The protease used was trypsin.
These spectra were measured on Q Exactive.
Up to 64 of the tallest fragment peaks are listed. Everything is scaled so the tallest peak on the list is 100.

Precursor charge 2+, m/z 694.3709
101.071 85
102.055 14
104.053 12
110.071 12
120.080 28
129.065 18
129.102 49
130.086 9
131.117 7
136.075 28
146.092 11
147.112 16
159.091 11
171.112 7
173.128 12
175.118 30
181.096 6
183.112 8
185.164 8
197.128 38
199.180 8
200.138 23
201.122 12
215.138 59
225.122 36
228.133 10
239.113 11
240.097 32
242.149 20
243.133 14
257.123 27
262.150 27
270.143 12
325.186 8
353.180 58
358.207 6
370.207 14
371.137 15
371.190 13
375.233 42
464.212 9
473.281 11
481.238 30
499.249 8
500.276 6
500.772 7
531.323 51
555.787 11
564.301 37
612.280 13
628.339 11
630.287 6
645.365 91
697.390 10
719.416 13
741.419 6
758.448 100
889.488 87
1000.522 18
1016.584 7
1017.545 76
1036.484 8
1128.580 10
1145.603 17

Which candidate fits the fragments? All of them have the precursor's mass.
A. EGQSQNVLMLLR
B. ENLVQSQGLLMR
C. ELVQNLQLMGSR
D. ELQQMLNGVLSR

D. Matched b and y ions stand at 1 for A, 1 for B, 5 for C and 13 for D.

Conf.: 0.99
Peak labels: 101.071 [immonium Q], 102.055 [a1], 104.053 [immonium M], 173.128 [LS-28 internal], 175.118 [y1], 183.112 [LS-18 internal], 200.138 [LN-28 internal], 201.122 [LS internal], 215.138 [a2], 225.122 [b2-18], 228.133 [LN internal], 242.149 [LQ internal], 243.133 [b2], 257.123 [QQ internal], 262.150 [y2], 353.180 [b3-18], 358.207 [y3-17], 370.207 [LQQ internal], 371.190 [b3], 375.233 [y3], 481.238 [b4-18], 499.249 [b4], 500.276 [y9-18^2+], 531.323 [y5], 564.301 [y10-18^2+], 612.280 [b5-18], 628.339 [y6-17], 630.287 [b5], 645.365 [y6], 741.419 [y7-17], 758.448 [y7], 889.488 [y8], 1000.522 [y9-17], 1017.545 [y9], 1128.580 [y10-17], 1145.603 [y10]